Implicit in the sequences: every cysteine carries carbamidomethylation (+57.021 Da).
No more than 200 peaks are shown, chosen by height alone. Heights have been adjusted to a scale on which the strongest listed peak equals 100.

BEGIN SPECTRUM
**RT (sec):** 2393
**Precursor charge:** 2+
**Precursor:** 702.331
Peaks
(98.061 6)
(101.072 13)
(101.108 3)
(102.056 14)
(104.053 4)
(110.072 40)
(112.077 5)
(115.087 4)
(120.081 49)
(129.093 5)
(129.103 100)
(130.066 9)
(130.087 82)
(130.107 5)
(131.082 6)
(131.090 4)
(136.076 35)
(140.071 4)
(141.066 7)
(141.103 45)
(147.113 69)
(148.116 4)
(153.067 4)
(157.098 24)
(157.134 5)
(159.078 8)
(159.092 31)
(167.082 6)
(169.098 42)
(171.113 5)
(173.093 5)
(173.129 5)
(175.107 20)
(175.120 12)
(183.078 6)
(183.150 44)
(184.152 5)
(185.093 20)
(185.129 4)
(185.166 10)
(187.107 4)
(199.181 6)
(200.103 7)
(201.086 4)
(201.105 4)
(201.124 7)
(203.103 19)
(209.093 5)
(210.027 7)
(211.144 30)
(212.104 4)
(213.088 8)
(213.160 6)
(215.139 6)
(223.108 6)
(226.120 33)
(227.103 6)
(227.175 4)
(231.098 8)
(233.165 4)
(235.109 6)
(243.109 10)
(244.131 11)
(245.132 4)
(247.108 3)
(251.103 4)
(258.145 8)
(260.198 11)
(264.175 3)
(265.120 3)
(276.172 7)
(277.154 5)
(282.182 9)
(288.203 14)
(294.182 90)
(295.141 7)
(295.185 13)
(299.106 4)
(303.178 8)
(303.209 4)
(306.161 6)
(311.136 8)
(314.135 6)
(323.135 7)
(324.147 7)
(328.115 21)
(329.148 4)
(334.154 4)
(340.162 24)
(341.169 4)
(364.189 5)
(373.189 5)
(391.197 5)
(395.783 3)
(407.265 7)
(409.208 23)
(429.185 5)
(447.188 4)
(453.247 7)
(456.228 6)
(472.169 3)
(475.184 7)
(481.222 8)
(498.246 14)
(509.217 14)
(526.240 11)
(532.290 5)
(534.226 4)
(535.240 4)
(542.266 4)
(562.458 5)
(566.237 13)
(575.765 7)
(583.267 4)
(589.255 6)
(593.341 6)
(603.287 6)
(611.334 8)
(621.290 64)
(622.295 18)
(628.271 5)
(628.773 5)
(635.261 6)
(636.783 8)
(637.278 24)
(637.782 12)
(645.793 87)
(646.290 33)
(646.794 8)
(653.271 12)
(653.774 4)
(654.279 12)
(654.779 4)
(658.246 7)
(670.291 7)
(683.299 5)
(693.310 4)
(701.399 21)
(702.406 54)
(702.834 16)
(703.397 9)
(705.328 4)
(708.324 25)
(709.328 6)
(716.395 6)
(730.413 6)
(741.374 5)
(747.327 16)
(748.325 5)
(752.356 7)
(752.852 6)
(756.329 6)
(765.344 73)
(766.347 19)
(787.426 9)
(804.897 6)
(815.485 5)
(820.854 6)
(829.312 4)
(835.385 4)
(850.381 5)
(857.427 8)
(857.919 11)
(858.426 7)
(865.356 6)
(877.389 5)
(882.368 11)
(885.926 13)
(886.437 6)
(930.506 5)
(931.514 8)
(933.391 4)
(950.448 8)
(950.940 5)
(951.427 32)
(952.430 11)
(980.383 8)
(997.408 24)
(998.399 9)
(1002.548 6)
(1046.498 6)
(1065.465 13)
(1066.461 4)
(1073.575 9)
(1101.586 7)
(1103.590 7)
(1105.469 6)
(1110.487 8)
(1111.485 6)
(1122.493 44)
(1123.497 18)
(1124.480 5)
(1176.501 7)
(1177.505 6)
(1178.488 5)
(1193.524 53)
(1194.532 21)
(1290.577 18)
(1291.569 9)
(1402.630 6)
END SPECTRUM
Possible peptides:
1) IPAGNWGSPDDFK (high)
Elemental formula: C64H90N16O20 | Backbone bonds with an ion: 11 of 12 | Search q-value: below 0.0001 | Order taken from the database: P9-D10
Fragment annotation: 129.103 y1-H2O, 294.182 y2, 645.793 y12 2+, 130.087 y1-NH3, 765.344 y7, 147.113 y1, 621.290 y5, 1193.524 y11, 120.081 F immonium, 141.103 int. PA-CO, 1122.493 y10, 183.150 a2, 169.098 int. PA, 646.290 y12 2+ M+1, 226.120 int. PAG, 951.427 y8, 159.092 W immonium, 211.144 b2, 708.324 y6, 340.162 int. PAGN, 157.098 int. SP-CO, 637.278 y12-NH3 2+, 409.208 y3, 1194.532 y11 M+1, 328.115 int. PDD, 185.093 int. SP, 766.347 y7 M+1, 1290.577 y12, 622.295 y5 M+1, 1123.497 y10 M+1, 747.327 y7-H2O, 1065.465 y9, 295.185 y2 M+1, 637.782 y12-NH3 2+ M+1, 952.430 y8 M+1, 526.240 int. PAGNW, 243.109 int. AGN, 282.182 b3, 1291.569 y12 M+1, 636.783 y12-H2O 2+, 646.794 y12 2+ M+2, 213.088 int. PD, 1110.487 b11, 453.247 b5, 1176.501 y11-NH3, 276.172 y2-H2O, 475.184 int. PDDF, 1111.485 b11 M+1, 167.082 int. SP-H2O, 1105.469 y10-NH3, 709.328 y6 M+1, 1177.505 y11-NH3 M+1, 391.197 y3-H2O, 748.325 y7-H2O M+1, 130.107 y1-H2O M+1, 184.152 a2 M+1, 277.154 y2-NH3, 148.116 y1 M+1, 583.267 int. PAGNWG, 1066.461 y9 M+1, 131.090 y1-NH3 M+1, 264.175 b3-H2O, 101.108 K immonium

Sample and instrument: This one is from Fusarium graminearum. Experimental condition: extract: stress granule-enriched fraction. The enzyme used for digestion was trypsin. MS/MS acquired on Q Exactive.